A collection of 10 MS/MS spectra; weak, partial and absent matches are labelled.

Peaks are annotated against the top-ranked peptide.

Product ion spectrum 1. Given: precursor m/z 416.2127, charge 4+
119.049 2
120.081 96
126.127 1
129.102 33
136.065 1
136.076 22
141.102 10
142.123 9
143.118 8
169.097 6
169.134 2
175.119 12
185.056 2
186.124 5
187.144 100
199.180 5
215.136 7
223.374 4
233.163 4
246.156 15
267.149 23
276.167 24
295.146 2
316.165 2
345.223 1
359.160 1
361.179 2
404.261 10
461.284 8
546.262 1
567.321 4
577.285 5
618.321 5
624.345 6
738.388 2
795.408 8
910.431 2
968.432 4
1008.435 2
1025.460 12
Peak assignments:
175.119,y1 +R
276.167,y2 +T
461.284,y3 +K(+57.02)
624.345,y4 +Y
738.388,y5 +N
795.408,y6 +G
910.431,y7 +D
1025.460,y8 +D
577.285,y9 2+ +K
215.136,b2 +TI
361.179,y5-NH3 2+
1008.435,y8-NH3
187.144,a2
267.149,internal FF-CO
295.146,internal FF
120.081,imm. F
136.076,imm. Y
Peptide: TIFFKDDGNYK(+57.02)TR (confidence 0.70) or none of these (confidence 0.30)
Precursor neutral mass: 1660.822 Da

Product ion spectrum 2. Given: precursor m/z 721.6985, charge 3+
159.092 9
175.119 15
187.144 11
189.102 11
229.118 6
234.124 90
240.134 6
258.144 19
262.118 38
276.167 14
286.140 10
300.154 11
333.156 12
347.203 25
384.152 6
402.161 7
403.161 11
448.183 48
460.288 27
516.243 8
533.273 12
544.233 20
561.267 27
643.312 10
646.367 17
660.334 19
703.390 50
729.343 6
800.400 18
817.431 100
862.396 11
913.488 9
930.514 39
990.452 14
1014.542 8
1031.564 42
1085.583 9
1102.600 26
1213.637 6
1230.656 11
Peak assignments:
175.119,y1 +R
276.167,y2 +T
347.203,y3 +A
460.288,y4 +L
646.367,y5 +W
703.390,y6 +G
817.431,y7 +N
930.514,y8 +L
1031.564,y9 +T
1102.600,y10 +A
1230.656,y12 +GA
262.118,b2 +(+57.02)-GF
333.156,b3 +A
448.183,b4 +D
561.267,b5 +L
660.334,b6 +V
862.396,b8 +SD
990.452,b10 +AG
800.400,y7-NH3
913.488,y8-NH3
1014.542,y9-NH3
1085.583,y10-NH3
1213.637,y12-NH3
234.124,a2
533.273,a5
229.118,internal DL
300.154,internal ADL
159.092,imm. W
Peptide: (+57.02)-GFADLVSDAGAATLNGWLATR (confidence 0.70) or none of these (confidence 0.30)
Precursor neutral mass: 2162.074 Da

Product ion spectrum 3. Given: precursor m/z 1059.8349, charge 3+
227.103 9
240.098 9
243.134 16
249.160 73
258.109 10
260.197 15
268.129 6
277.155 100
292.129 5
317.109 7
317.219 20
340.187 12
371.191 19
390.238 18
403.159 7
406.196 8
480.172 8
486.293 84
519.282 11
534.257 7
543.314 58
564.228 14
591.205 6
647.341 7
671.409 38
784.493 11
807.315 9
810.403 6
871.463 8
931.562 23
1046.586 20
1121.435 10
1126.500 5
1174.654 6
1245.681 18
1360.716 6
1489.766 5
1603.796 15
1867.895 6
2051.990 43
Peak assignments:
260.197,y2 +IK
486.293,y4 +PE
671.409,y5 +K(+57.02)
784.493,y6 +L
931.562,y7 +F
1046.586,y8 +D
1174.654,y9 +Q
1245.681,y10 +A
1360.716,y11 +D
1603.796,y13 +DQ
1867.895,y15 +TY
2051.990,y17 +PS
277.155,b2 +LY
390.238,b3 +I
519.282,b4 +E
647.341,b5 +Q
810.403,b6 +Y
1126.500,b9 +SND
249.160,a2
227.103,internal PE
240.098,internal EQ-H2O
243.134,internal IE
258.109,internal EQ
292.129,internal QY
317.109,internal SND
340.187,internal PEI
371.191,internal IEQ
406.196,internal YIE
480.172,internal YSND
534.257,internal YIEQ
564.228,internal PSTYD
Peptide: LYIEQYSNDPSTYDQDAQDFLK(+57.02)PEIK (confidence 0.50) or LYIEQYSNDPSTYDQDAQDFLKPE(+57.02)IK (confidence 0.20) or none of these (confidence 0.30)
Same sequence; the site is what is uncertain.
Precursor neutral mass: 3176.483 Da

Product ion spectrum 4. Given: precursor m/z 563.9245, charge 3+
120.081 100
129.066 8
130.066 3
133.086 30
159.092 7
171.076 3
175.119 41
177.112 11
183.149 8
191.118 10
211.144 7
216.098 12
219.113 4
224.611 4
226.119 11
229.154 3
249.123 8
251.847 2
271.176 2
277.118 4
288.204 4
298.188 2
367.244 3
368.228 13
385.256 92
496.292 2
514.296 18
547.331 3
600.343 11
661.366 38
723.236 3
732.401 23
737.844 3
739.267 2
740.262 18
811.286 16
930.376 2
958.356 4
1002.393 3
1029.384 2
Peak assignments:
175.119,y1 +R
288.204,y2 +I
385.256,y3 +P
514.296,y4 +E
661.366,y5 +F
732.401,y6 +A
737.844,y12 2+
216.098,b2 +TN
740.262,b6
811.286,b7 +A
958.356,b8 +F
1029.384,b9 +A
271.176,y2-NH3
367.244,y3-H2O
368.228,y3-NH3
496.292,y4-H2O
723.236,b6-NH3
930.376,a8
183.149,internal PI-CO
191.118,internal AF-CO
211.144,internal PI
219.113,internal AF
249.123,internal FE-CO
277.118,internal FE
120.081,imm. F
159.092,imm. W
Peptide: TNSNWDAFAFEPIR with a sodium ion in place of a proton (+21.982 Da); the site is not settled (confidence 0.90)
Precursor neutral mass: 1688.752 Da

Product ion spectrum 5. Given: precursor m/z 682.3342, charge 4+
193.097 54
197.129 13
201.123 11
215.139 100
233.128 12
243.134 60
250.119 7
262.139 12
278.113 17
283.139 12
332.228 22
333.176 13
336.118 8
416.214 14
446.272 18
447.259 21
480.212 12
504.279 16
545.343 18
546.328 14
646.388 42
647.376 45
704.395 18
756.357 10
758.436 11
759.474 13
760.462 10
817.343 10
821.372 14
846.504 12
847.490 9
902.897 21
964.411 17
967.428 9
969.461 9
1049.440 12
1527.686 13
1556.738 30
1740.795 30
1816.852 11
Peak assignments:
332.228,y3 +GKK
446.272,y4 +N
545.343,y5 +V
646.388,y6 +T
759.474,y7 +L
846.504,y8 +S
336.118,b2 +(+57.02)-YD
817.343,b7
964.411,b8 +F
193.097,a1
Peptide: (+57.02)-YDSTHGVFKGEITEDGSSLTVNGKK (confidence 0.35) or none of these (confidence 0.65)
Precursor neutral mass: 2725.308 Da

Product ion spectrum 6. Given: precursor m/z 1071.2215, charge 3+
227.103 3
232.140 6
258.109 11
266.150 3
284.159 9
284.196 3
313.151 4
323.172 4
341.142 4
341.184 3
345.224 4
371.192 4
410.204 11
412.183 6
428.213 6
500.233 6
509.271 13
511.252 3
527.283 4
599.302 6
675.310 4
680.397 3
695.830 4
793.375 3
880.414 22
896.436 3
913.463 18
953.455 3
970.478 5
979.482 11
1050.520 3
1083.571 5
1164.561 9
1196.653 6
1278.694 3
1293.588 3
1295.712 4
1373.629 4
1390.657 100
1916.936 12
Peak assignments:
232.140,y2 +GR
345.224,y3 +I
793.375,y6 +TW(+31.99)E
880.414,y7 +S
979.482,y8 +V
1050.520,y9 +A
1164.561,y10 +N
1293.588,y11 +E
1390.657,y12 +P
695.830,y12 2+
1916.936,y18
258.109,b3 +DAA
371.192,b4 +L
500.233,b5 +E
599.302,b6 +V
913.463,b9 +TNV
970.478,b10 +G
1083.571,b11 +L
1196.653,b12 +L
1295.712,b13 +V
675.310,y5-NH3
1373.629,y12-NH3
896.436,b9-NH3
953.455,b10-NH3
1278.694,b13-NH3
227.103,internal PE
266.150,internal PVS-H2O
284.159,internal PVS
284.196,internal GLL
341.142,internal PEN
341.184,internal PVSG
412.183,internal PENA
428.213,internal PVSGS
511.252,internal PENAV
527.283,internal PVSGSV
Peptide: DAALEVTNVGLLVPVSGSVPENAVSTW(+31.99)EIGR (confidence 0.85) or none of these (confidence 0.15)
Molecular formula: C140H227N37O49
Calculated monoisotopic mass: 3210.6408 Da
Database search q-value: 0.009
Precursor neutral mass: 3210.643 Da

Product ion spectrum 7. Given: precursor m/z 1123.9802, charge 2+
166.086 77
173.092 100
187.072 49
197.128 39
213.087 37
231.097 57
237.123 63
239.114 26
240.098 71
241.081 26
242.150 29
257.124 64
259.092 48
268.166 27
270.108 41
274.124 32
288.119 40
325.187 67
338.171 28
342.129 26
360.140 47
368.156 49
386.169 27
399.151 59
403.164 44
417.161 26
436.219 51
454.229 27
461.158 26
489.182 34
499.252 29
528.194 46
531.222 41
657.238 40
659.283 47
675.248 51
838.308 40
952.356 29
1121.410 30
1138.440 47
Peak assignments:
166.086,y1 +F
237.123,y2 +A
338.171,y3 +T
187.072,b2 +GE
288.119,b3 +T
417.161,b4 +E
675.248,b6 +EE
838.308,b7 +Y
952.356,b8 +N
1138.440,b9 +W
270.108,b3-H2O
399.151,b4-H2O
528.194,b5-H2O
657.238,b6-H2O
1121.410,b9-NH3
342.129,internal ETE-H2O
360.140,internal ETE
368.156,internal EQQ-H2O
386.169,internal EQQ
403.164,internal C(+57.02)LE
461.158,internal NWC(+57.02)
489.182,internal ETEE
499.252,internal LEQQ
531.222,internal C(+57.02)LEQ
Peptide: GETEEEYNWC(+57.02)LEQQLTAF (confidence 0.99)
Molecular formula: C98H139N23O36S
Calculated monoisotopic mass: 2245.9474 Da
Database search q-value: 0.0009
Precursor neutral mass: 2245.946 Da

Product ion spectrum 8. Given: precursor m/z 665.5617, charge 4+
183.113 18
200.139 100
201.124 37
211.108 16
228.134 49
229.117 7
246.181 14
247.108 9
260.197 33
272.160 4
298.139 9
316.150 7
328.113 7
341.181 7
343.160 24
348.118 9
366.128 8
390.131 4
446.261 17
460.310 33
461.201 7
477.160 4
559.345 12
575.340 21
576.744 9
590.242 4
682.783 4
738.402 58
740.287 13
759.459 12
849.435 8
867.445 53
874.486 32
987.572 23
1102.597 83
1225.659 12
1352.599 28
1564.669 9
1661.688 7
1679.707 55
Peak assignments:
260.197,y2 +IK
460.310,y4 +SI
575.340,y5 +D
738.402,y6 +Y
867.445,y7 +E
201.124,b2 +SL
1352.599,b13
1564.669,b15 +PD
1679.707,b16 +D
849.435,y7-H2O
183.113,b2-H2O
341.181,b4-H2O
1661.688,b16-H2O
229.117,internal DI
272.160,internal LTG
298.139,internal DSI-H2O
316.150,internal DSI
328.113,internal DPD
348.118,internal YDS-H2O
366.128,internal YDS
Peptide: SLTGLATELQANDPDDIEYDSIIK with a calcium ion in place of two protons (+37.947 Da); the site is not settled (confidence 0.40) or none of these (confidence 0.60)
Precursor neutral mass: 2658.218 Da

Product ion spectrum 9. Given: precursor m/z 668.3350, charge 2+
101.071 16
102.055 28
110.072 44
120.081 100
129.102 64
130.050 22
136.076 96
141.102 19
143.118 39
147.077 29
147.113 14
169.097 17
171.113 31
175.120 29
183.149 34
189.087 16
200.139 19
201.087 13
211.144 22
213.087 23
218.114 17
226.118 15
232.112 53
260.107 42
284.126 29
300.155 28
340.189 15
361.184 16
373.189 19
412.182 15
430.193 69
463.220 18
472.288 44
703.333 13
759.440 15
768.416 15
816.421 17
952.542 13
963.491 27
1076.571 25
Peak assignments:
175.120,y1 +R
361.184,y3 +GE
703.333,y6 +VQD
816.421,y7 +I
963.491,y8 +F
1076.571,y9 +L
260.107,b2 +C(+57.02)V
373.189,b3 +L
232.112,a2
101.071,imm. Q
102.055,imm. E
120.081,imm. F
Peptide: C(+57.02)VLFIVQDGER (confidence 0.90)
Molecular formula: C58H94N16O18S
Calculated monoisotopic mass: 1334.6653 Da
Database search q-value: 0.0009
Precursor neutral mass: 1334.655 Da

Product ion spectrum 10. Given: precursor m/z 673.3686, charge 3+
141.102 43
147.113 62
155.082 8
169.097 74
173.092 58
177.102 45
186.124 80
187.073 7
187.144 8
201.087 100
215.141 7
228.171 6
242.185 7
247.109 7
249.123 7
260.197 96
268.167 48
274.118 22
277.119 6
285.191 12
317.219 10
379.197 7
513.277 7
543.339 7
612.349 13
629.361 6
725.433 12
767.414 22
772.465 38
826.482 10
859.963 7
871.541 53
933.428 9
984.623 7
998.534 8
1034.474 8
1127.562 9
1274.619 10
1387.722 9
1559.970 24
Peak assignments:
147.113,y1 +K
260.197,y2 +L
772.465,y6
871.541,y7 +V
984.623,y8 +L
543.339,y9 2+ +T
629.361,y11 2+ +GD
767.414,y13 2+ +FE
859.963,y14 2+ +K(+57.02)
201.087,b2 +AE
933.428,b8
1034.474,b9 +T
242.185,y2-H2O
173.092,a2
187.073,internal EG
187.144,internal TL-CO
215.141,internal TL
249.123,internal FE-CO
277.119,internal FE
285.191,internal VK(+57.02)
513.277,internal NRIE
Peptide: AEVK(+57.02)FEGDTLVNRIELK (confidence 0.85) or none of these (confidence 0.15)
Molecular formula: C89H148N24O29
Calculated monoisotopic mass: 2017.0844 Da
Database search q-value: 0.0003
Precursor neutral mass: 2017.084 Da

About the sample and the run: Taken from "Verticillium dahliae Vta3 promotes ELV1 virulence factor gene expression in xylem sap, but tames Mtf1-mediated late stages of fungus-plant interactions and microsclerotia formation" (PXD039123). This sample is of Verticillium dahliae JR2 origin. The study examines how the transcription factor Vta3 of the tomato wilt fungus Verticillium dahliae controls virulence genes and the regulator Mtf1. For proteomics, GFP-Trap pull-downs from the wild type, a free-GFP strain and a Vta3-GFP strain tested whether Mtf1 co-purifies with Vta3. Digestion: trypsin. For these measurements the instrument was Q Exactive HF. The software merged each recognised isotope cluster into one peak at charge 1.